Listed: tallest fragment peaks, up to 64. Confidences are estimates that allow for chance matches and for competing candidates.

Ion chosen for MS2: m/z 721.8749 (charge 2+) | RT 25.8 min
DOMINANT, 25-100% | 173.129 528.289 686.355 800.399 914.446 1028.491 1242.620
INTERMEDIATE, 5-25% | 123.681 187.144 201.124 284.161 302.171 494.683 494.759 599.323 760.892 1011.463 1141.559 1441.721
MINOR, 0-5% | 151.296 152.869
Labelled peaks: 528.29 (y5), 599.32 (y6), 686.36 (y7), 800.40 (y8), 914.45 (y9), 1028.49 (y10), 1141.56 (y11), 1242.62 (y12), 201.12 (b2), 302.17 (b3), 1011.46 (y10-NH3), 284.16 (b3-H2O), 173.13 (a2)
Candidate: TVTLNNNSAPANRA
Estimated probability: 0.99
Chemical formula: C58H99N21O22 | Theoretical neutral mass: 1441.7274 Da | Precursor mass error: +5.5 ppm | Bonds covered: 8 of 13 | From protein: Kinase D-interacting substrate of 220 kDa (KIDINS220, Q9ULH0) | Taxon: Homo sapiens | Precursor neutral mass: 1441.735 Da | Order not shown by the fragments: T1-V2, P10-A14

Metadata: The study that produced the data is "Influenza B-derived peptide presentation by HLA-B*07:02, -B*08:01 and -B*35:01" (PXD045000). The sample analysed here came from Homo sapiens. Sample conditions: strain: C1R.B*35:01; material: B-lymphoblastoid cells; genotype: transfected with HLA-B*35:01; treatment: uninfected; extract: HLA class I peptides immunopurified with W6/32 antibody; fraction: pool 7. The workflow contained no protease digestion step. Measurements were performed with Q Exactive as the instrument.